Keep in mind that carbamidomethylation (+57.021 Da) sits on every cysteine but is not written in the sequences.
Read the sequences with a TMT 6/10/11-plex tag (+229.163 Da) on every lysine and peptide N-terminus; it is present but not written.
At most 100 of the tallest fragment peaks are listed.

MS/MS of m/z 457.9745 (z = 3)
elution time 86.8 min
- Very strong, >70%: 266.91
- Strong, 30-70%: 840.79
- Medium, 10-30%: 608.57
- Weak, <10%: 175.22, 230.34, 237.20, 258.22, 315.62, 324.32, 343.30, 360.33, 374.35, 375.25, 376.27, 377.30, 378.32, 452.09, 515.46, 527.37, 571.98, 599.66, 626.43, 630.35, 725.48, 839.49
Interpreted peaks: {"175.22": "y1 +R", "266.91": "y2^2+ +K", "343.30": "b1 +L", "527.37": "b3 +LA", "626.43": "b4 +V", "725.48": "b5 +V", "599.66": "b7^2+ +DK", "608.57": "b4-H2O"}
Peptide candidates:
1. LLAVVDKR (0.99)
Modified residues: only the fixed ones
Elemental formula: C57[13C]8H116N14[15N]2O15
Monoisotopic mass: 1370.9015 Da
Precursor error: +0.1 ppm
Bond coverage: 6 of 7
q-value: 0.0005
Protein: Glutamate dehydrogenase (PAPYR_6291, A0ABQ8UHX7)
Position in protein: 10-17
Neutral mass: 1370.902 Da
Order not shown by the fragments: L2-A3

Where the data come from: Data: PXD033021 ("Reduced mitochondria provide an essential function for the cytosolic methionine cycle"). Derived from Paratrimastix pyriformis. Sample conditions: material: cells; tmt channels: differential centrifugation subcellular fractions (LOPIT). Digested with trypsin. How were the spectra acquired? On Orbitrap Fusion, using CID. Fragments were measured at unit resolution, so match them within 0.5 m/z.